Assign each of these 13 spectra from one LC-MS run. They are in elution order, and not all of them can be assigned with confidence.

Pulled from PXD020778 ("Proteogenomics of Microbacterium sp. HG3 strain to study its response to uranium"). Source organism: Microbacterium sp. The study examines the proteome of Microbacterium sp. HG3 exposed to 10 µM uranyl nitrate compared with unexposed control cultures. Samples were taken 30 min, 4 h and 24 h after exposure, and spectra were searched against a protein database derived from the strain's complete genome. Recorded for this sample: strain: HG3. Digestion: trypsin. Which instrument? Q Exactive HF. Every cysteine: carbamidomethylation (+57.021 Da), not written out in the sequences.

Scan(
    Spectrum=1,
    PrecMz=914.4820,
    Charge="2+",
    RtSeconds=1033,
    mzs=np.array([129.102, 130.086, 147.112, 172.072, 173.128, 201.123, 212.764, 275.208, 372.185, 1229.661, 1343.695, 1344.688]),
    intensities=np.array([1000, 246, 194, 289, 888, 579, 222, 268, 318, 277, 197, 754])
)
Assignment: SLNGIDEENNRPTLKK (confidence 0.90)
Matched intensity: 76%; Cleavages seen: 5 of 15; From protein: 30S ribosomal protein S9 (rpsI, A0ACD4B938); Order not fixed by the main ion series: S1-L2, N3-G4, D6-L14
Ions assigned:
  129.10 y1-18
  173.13 a2
  201.12 b2
  372.19 b4
  172.07 int(NG)
  275.21 y2
  130.09 y1-17
  1343.70 y11
  147.11 y1

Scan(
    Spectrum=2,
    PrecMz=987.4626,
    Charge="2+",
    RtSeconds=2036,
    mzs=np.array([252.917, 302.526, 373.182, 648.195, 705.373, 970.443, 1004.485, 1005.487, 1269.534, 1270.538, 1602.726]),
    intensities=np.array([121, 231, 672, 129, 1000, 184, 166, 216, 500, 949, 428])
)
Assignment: SERPHSFEPSDFGAPTGR (confidence 0.60); something unlisted (confidence 0.40)
Ions assigned:
  705.37 y7
  373.18 b3
  970.44 b8
  1004.49 y10

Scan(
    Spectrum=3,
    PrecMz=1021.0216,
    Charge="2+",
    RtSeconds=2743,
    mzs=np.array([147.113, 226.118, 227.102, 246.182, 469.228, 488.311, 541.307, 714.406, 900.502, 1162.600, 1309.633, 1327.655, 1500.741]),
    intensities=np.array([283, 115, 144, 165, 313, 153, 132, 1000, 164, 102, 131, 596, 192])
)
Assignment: NKNAISNHFDSVPELEVK (confidence 0.90)
Matched intensity: 100%; Cleavages seen: 7 of 17; Order not fixed by the main ion series: N1-I5, S6-H8, F9-D10, S11-V12, P13-E14, L15-E16
Ions assigned:
  714.41 y6
  1327.66 b12
  469.23 int(PELE)
  147.11 y1
  1500.74 y13
  246.18 y2
  900.50 y8
  488.31 y4
  227.10 int(PE)
  541.31 b5
  1309.63 b12-18
  226.12 b2-17
  1162.60 y10

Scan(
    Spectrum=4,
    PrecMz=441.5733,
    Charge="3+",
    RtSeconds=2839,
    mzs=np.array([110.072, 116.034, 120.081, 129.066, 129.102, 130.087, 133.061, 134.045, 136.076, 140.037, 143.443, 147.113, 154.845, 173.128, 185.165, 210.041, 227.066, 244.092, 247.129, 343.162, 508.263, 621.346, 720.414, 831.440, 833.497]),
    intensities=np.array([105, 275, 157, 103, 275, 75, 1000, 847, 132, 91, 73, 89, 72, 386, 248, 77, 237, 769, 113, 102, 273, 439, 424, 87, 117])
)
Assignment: DQVIVRHDLID (confidence 0.45); DQVIVRHDLLD (confidence 0.45)
I/L variants: identical fragment masses.
Ions assigned under the best match:
  134.05 y1
  244.09 b2
  116.03 y1-18
  508.26 int(VRHD)
  227.07 b2-17
  247.13 y2
  110.07 immonium H
  343.16 b3
  831.44 b7-17

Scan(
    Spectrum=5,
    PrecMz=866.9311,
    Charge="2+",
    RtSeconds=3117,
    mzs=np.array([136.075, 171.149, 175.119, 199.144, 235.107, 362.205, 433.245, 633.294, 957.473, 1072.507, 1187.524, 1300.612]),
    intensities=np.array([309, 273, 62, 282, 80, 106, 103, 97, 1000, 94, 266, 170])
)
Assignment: VVYALDDPGAVSGGGAER (confidence 0.90)
Matched intensity: 100%; Cleavages seen: 8 of 17; Order not fixed by the main ion series: P8-V11, S12-E17
Ions assigned:
  957.47 y11
  136.08 immonium Y
  199.14 b2
  171.15 a2
  1187.52 y13
  1300.61 y14
  362.21 b3
  433.25 b4
  633.29 y7
  1072.51 y12
  235.11 int(YA)
  175.12 y1

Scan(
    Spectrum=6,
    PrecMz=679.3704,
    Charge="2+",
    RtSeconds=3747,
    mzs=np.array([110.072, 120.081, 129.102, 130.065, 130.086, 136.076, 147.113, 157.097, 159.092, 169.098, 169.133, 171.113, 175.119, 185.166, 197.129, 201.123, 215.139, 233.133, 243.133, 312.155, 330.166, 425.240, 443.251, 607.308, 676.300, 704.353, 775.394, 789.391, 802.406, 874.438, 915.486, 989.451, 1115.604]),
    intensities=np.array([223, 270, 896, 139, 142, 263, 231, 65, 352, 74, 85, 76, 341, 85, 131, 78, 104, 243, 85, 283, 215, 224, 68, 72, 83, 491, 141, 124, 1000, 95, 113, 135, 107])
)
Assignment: EISLLPTGAETAR (confidence 0.90)
Matched intensity: 36%; Cleavages seen: 5 of 12; Order not fixed by the main ion series: E1-I2, P6-A12
Ions assigned:
  802.41 y8
  175.12 y1
  312.16 b3-18
  425.24 b4-18
  330.17 b3
  915.49 y9
  1115.60 y11
  215.14 a2
  243.13 b2
  443.25 b4

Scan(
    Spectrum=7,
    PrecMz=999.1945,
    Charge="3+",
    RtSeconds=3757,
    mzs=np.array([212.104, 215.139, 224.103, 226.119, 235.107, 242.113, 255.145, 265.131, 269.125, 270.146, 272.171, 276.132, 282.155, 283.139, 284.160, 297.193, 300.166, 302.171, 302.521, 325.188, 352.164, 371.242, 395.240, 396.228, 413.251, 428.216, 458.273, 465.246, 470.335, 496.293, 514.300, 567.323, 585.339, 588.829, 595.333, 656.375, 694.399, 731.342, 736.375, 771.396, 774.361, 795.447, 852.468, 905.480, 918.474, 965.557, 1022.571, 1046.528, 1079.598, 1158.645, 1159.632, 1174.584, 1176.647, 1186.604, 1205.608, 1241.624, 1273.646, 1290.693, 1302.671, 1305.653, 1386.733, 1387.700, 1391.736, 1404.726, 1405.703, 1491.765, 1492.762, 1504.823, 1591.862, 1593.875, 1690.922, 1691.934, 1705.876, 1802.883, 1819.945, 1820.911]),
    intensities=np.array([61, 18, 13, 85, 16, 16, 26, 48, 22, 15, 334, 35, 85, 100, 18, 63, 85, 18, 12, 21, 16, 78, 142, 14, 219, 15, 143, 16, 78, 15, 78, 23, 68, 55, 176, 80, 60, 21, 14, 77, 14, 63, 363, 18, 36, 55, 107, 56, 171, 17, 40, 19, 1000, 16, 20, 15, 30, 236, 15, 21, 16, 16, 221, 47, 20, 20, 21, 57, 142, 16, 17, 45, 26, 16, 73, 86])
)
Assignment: GNKLTAADFQGTTVSLTNPGGIGTVHSVPR (confidence 0.99)
Matched intensity: 88%; Cleavages seen: 24 of 29; Order not fixed by the main ion series: G1-K3, G11-T13, P29-R30
Ions assigned:
  1176.65 y12
  852.47 y8
  272.17 y2
  1290.69 y13
  1391.74 y14
  413.25 b4
  595.33 y5
  1079.60 y11
  458.27 y4
  1591.86 y16
  395.24 b4-18
  1022.57 y10
  283.14 b3-17
  282.16 b3-18
  300.17 b3
  656.38 b7
  371.24 y3
  514.30 b5
  771.40 b8
  1819.95 b18
  585.34 b6
  795.45 y7
  212.10 int(NP)
  694.40 y6
  1504.82 y15
  1046.53 b10
  588.83 y12^2
  965.56 y9
  1404.73 b14
  1159.63 y12-17
  918.47 b9
  276.13 int(FQ)
  1273.65 y13-17
  1705.88 b17
  255.15 y2-17
  567.32 b6-18
  269.13 int(NPG)
  325.19 int(PGGI)
  1305.65 b13
  1492.76 b15+i
  1491.77 b15
  302.17 int(TTV)
  284.16 b6-18^2
  215.14 int(LT)
  1690.92 y17
  1158.65 y12-18
  1387.70 b14-17
  1802.88 b18-17
  1186.60 b12-18
  1241.62 y25^2
  496.29 b5-18
  396.23 b4-17

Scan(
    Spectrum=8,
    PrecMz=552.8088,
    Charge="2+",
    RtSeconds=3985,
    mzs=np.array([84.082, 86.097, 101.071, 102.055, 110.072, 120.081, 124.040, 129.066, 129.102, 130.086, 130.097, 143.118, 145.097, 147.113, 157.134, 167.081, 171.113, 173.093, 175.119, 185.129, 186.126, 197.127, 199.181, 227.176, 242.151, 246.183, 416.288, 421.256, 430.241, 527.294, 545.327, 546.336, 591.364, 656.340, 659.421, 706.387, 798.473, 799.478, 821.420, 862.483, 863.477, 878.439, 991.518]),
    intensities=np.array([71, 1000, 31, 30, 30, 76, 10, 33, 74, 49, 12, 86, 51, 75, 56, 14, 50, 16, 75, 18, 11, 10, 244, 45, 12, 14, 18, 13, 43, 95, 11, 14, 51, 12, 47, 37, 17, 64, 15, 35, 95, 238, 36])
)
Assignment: LLGDDAVFVR (confidence 0.99)
Matched intensity: 65%; Cleavages seen: 7 of 9; Order not fixed by the main ion series: A6-V7, F8-V9
Ions assigned:
  86.10 immonium L/I
  199.18 a2
  878.44 y8
  143.12 int(LG-28)
  120.08 immonium F
  175.12 y1
  591.36 y5
  171.11 int(LG)
  227.18 b2
  706.39 y6
  991.52 y9
  821.42 y7
  421.26 y3

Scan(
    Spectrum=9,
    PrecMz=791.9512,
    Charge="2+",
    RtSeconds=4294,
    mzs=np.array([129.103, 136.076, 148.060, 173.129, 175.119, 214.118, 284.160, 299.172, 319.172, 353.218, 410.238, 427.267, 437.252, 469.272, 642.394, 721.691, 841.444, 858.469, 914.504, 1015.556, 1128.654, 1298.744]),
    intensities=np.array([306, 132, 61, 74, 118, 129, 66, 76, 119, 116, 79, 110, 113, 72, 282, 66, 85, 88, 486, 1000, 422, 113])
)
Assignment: GVGAGLITGSQPLLGSR (confidence 0.99)
Matched intensity: 67%; Cleavages seen: 7 of 16; Order not fixed by the main ion series: G1-G3, G5-I7, G9-Q11, P12-L14, G15-S16
Ions assigned:
  1015.56 y10
  914.50 y9
  129.10 a2
  642.39 y6
  214.12 b3
  319.17 y3
  175.12 y1
  1298.74 y13
  437.25 b6-18
  299.17 int(GAGL)

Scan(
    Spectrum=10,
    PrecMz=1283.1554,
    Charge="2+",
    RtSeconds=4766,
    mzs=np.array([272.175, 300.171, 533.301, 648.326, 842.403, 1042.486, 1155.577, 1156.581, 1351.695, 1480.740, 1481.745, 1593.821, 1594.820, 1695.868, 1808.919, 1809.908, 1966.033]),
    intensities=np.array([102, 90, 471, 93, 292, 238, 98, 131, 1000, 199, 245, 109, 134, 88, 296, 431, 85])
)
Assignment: WLETAGVNTLEPVIAEGHDGTISR (confidence 0.90)
Matched intensity: 96%; Cleavages seen: 11 of 23; Order not fixed by the main ion series: W1-L2, E3-V7, N8-T9, P12-V13, G17-H18, G20-R24
Ions assigned:
  1351.70 y13
  533.30 y5
  1809.91 y17+i
  1808.92 y17
  842.40 y8
  1481.75 y14+i
  1042.49 y10
  1480.74 y14
  1594.82 b15
  1156.58 y11+i
  1593.82 y15
  272.18 a2
  1155.58 y11
  648.33 y6
  300.17 b2

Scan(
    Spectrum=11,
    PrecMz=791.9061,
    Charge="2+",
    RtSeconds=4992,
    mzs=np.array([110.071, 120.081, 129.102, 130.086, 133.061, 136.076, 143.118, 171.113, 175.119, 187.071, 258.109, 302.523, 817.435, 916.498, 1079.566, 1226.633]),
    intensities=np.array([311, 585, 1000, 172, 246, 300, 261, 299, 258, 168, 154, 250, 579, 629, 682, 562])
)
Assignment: VAGEFYVNAINVMR (confidence 0.90)
Matched intensity: 69%; Cleavages seen: 6 of 13; Order not fixed by the main ion series: V1-A2, G3-E4, N8-M13
Ions assigned:
  1079.57 y9
  916.50 y8
  120.08 immonium F
  817.44 y7
  1226.63 y10
  136.08 immonium Y
  171.11 b2
  143.12 a2
  175.12 y1
  187.07 int(GE)
  258.11 int(AGE)

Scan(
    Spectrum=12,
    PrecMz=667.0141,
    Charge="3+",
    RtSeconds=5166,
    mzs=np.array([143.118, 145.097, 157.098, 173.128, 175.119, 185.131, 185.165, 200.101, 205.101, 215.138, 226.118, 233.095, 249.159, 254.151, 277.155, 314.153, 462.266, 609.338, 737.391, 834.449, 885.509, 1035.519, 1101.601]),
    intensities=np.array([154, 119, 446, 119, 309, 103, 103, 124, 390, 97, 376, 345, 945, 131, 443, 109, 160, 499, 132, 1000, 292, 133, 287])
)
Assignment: YLMTVIATASNPQFTVSR (confidence 0.90)
Matched intensity: 69%; Cleavages seen: 7 of 17; Order not fixed by the main ion series: Y1-L2, M3-A9, S10-N11, T15-S17
Ions assigned:
  834.45 y7
  249.16 a2
  609.34 y5
  277.16 b2
  205.10 int(MT-28)
  226.12 int(PQ)
  233.10 int(MT)
  175.12 y1
  462.27 y4
  1035.52 y9
  737.39 y6

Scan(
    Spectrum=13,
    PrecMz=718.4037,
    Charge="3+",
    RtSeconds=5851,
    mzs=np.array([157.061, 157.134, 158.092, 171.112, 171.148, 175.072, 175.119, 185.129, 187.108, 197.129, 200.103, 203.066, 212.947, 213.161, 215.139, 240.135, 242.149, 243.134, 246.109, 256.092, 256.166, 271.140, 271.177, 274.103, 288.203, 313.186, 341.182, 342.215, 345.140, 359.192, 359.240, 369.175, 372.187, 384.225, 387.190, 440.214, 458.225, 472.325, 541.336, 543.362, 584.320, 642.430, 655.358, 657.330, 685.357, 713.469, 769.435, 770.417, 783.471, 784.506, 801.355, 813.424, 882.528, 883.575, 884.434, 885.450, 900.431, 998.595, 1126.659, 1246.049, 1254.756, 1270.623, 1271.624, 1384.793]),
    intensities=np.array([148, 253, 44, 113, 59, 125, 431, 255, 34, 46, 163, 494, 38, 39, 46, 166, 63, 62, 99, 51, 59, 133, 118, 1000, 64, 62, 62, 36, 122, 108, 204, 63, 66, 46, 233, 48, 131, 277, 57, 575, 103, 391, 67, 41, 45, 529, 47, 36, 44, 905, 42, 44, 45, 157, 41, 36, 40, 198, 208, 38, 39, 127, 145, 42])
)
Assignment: SDALAQALEKQDVAAVALALR (confidence 0.99)
Matched intensity: 85%; Cleavages seen: 16 of 20; From protein: Dehydrogenase (NMQ05_15675, A0ACD4B4B5); Order not fixed by the main ion series: S1-D2, Q6-E9
Ions assigned:
  274.10 b3
  784.51 y8
  543.36 y5
  713.47 y7
  203.07 b2
  175.12 y1
  642.43 y6
  472.33 y4
  185.13 int(AL)
  157.13 int(AL-28)
  387.19 b4
  1126.66 y11
  359.24 y3
  998.60 y10
  200.10 int(AQ)
  883.58 y9
  1271.62 b12+i
  271.14 int(AQA)
  458.23 b5
  1270.62 b12
  175.07 a2
  271.18 y2-17
  171.11 int(VA)
  359.19 a4
  246.11 a3
  372.19 int(KQD)
  288.20 y2
  369.18 b4-18
  242.15 int(VAA)
  243.13 int(LE)
  313.19 int(LAQ)
  256.17 int(ALA)
  256.09 b3-18
  440.21 b5-18
  384.23 int(ALAQ)
  215.14 int(LE-28)
  685.36 b13^2
  158.09 y1-17
  1254.76 y12
  342.22 y3-17